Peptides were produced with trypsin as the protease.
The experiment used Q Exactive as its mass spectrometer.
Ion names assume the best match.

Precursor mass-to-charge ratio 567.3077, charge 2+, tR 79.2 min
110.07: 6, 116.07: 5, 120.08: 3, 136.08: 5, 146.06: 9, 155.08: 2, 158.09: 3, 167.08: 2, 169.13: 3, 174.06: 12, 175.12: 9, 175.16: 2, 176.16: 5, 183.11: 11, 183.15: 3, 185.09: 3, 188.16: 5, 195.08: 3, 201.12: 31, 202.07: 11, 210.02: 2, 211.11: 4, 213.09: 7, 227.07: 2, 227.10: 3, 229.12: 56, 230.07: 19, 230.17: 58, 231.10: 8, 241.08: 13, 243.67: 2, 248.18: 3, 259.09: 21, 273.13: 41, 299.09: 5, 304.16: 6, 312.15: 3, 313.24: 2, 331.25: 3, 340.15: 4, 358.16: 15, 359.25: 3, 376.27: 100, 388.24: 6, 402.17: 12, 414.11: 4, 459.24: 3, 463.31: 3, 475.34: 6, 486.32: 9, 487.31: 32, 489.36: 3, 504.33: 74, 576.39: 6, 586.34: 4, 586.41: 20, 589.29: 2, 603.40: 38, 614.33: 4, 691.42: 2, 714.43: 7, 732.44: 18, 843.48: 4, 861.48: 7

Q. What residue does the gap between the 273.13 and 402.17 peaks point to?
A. The residue mass of glutamate (E) is 129.04, which matches the gap of 129.04.

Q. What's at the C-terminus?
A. That is lysine (K).

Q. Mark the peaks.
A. 376.27 -> y1, 504.33 -> y2, 603.40 -> y3, 732.44 -> y4, 861.48 -> y5, 174.06 -> b1, 273.13 -> b2, 402.17 -> b3, 359.25 -> y1-NH3, 486.32 -> y2-H2O, 487.31 -> y2-NH3, 714.43 -> y4-H2O, 843.48 -> y5-H2O, 146.06 -> a1, 201.12 -> int VE-CO, 211.11 -> int VE-H2O, 229.12 -> int VE, 231.10 -> int EE-CO, 241.08 -> int EE-H2O, 259.09 -> int EE, 340.15 -> int VEE-H2O, 358.16 -> int VEE, 230.17 -> whole tag

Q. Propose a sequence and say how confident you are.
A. [Acetyl]-MVEEVQK[TMT6plex]
Estimated confidence: high, 99%
Other candidates: -

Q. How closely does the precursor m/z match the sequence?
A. Calculated m/z 567.3073 implies an error of +0.7 ppm.

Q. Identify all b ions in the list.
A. b1, b2 and b3.

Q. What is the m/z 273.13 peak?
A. Ion: b2. m/z: 273.13. Corresponds to the first 2 residues (MV), charge 1+.